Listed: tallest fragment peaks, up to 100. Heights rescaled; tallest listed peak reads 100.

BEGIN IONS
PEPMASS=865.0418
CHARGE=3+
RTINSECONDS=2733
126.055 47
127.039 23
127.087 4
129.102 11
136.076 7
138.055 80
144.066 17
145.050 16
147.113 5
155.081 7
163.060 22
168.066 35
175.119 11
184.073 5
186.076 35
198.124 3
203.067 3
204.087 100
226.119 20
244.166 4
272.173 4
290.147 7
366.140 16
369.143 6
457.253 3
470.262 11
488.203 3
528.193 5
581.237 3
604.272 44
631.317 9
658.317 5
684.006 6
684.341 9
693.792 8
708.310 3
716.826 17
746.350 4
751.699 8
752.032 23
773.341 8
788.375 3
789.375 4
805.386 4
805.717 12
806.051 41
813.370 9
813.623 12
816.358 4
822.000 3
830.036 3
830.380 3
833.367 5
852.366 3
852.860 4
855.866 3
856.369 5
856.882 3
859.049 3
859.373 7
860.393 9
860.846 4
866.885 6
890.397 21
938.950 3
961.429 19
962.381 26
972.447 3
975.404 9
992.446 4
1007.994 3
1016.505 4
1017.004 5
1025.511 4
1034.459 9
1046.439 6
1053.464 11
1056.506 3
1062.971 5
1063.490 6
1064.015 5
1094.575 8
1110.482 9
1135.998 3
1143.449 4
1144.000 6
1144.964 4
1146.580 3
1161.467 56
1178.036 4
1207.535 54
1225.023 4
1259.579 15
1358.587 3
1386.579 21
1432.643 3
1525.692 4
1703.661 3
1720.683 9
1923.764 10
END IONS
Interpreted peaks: 175.119 (y1) | 457.253 (y4) | 631.317 (y6) | 746.350 (y7) | 890.397 (y9) | 1053.464 (y10) | 1110.482 (y11) | 1207.535 (y12) | 604.272 (y12++) | 1432.643 (y14) | 716.826 (y14++) | 658.317 (b6) | 773.341 (b7) | 975.404 (b9) | 488.203 (b9++) | 1046.439 (b10) | 1161.467 (b11) | 581.237 (b11++) | 1386.579 (b13) | 693.792 (b13++) | 852.366 (b16++) | 708.310 (y14-NH3++) | 127.087 (b2-NH3++) | 1143.449 (b11-H2O) | 1358.587 (a13) | 859.373 (parent-NH3+++) | 136.076 (imm Y) | 852.860 (b16++ 13C)
Top hit: LRSDADDSDADPQPGYGSDSSGPQR 99%
Mods: none
Monoisotopic mass: 2592.0960 Da
Precursor error: +2.9 ppm
Matched intensity: 29%
Bond coverage: 13 of 24
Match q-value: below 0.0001
Neutral mass: 2592.104 Da
Residues whose order the peaks leave open: L1-D6, S8-D9, P12-Q13, G17-S18, G22-Q24

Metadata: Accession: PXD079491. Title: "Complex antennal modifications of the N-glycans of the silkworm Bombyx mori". This one is from Bombyx mori. Enzymatic digestion was performed using trypsin. Data were collected with HCD fragmentation on Q Exactive HF.